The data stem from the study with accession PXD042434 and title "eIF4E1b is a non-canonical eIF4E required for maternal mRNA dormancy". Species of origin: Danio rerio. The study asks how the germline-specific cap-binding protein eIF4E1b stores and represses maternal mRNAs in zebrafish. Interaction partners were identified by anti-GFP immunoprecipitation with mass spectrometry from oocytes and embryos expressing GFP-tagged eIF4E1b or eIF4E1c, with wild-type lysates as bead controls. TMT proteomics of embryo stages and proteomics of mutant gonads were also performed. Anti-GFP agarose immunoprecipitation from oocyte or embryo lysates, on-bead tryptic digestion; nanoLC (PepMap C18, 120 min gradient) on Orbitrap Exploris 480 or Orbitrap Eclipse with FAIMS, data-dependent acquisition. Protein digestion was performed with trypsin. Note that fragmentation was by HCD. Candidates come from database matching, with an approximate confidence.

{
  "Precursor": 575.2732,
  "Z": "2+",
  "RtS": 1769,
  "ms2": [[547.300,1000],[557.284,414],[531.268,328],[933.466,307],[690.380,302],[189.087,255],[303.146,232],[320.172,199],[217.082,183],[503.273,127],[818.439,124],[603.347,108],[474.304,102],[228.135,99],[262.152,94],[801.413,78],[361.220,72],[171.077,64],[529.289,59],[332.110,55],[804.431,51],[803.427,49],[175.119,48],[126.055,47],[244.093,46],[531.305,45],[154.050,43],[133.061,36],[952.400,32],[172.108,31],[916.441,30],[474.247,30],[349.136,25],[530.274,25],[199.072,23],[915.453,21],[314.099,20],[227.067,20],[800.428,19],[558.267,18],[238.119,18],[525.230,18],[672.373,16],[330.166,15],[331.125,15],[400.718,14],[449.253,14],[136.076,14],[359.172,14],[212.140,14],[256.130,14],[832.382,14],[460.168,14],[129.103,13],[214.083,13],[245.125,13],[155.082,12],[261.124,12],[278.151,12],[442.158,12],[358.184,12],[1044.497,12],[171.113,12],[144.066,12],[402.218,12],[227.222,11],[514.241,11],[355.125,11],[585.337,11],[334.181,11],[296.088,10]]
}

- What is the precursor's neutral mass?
  M = (m/z − 1.00728) × 2 = 1148.532 Da.

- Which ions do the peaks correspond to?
  175.12: y_1, 262.15: y_2, 361.22: y_3, 474.30: y_4, 603.35: y_5, 690.38: y_6, 818.44: y_7, 933.47: y_8, 217.08: b_2, 332.11: b_3, 460.17: b_4, 245.13: y_2-NH3, 585.34: y_5-H2O, 672.37: y_6-H2O, 800.43: y_7-H2O, 801.41: y_7-NH3, 400.72: y_7-H2O^2+, 915.45: y_8-H2O, 916.44: y_8-NH3, 1044.50: y_9-H2O, 199.07: b_2-H2O, 314.10: b_3-H2O, 442.16: b_4-H2O, 189.09: a_2, 330.17: int(SEL), 331.13: int(DQS)

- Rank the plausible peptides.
  1. SEDQSELVSR, very strong